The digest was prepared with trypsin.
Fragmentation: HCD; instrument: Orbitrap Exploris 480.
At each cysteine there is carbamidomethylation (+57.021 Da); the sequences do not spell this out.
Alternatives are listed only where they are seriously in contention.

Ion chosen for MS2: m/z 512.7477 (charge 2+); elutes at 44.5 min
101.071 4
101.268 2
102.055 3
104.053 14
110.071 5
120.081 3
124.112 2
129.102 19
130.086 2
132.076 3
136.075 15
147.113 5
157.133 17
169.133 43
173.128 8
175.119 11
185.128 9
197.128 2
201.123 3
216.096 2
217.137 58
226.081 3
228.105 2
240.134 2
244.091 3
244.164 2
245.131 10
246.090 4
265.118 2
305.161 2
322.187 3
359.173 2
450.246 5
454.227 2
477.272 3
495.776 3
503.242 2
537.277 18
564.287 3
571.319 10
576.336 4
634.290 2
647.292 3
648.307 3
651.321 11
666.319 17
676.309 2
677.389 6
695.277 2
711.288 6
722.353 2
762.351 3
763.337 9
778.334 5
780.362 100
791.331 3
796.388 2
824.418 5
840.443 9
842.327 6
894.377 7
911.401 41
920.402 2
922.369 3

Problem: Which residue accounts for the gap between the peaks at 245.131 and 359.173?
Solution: A residue mass of 114.043, that of asparagine (N), matches the observed gap of 114.042.

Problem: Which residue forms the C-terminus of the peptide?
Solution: The residue is arginine (R).

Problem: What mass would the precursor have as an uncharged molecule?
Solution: The m/z less the proton mass (1.00728), all multiplied by 2, is 1023.481 Da.

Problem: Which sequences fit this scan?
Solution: IMNESQFR [high, 99%]

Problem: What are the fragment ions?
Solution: 101.071: imm Q, 102.055: imm E, 104.053: imm M, 120.081: imm F, 175.119: y1, 216.096: int SQ, 217.137: a2, 226.081: int NE-18, 244.091: int NE, 245.131: b2, 246.090: int MN, 305.161: y2-17, 322.187: y2, 359.173: b3, 450.246: y3, 537.277: y4, 648.307: y5-18, 666.319: y5, 762.351: y6-18, 763.337: y6-17, 780.362: y6, 894.377: y7-17, 911.401: y7

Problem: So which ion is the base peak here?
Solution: The ion at m/z 780.362 is y6, corresponding to the last 6 residues (NESQFR), charge 1+.

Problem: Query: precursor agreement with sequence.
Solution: Calc. m/z 512.7477, error +0.1 ppm.

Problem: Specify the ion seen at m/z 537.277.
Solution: The m/z 537.277 peak is y4, meaning the last 4 residues (SQFR), charge 1+.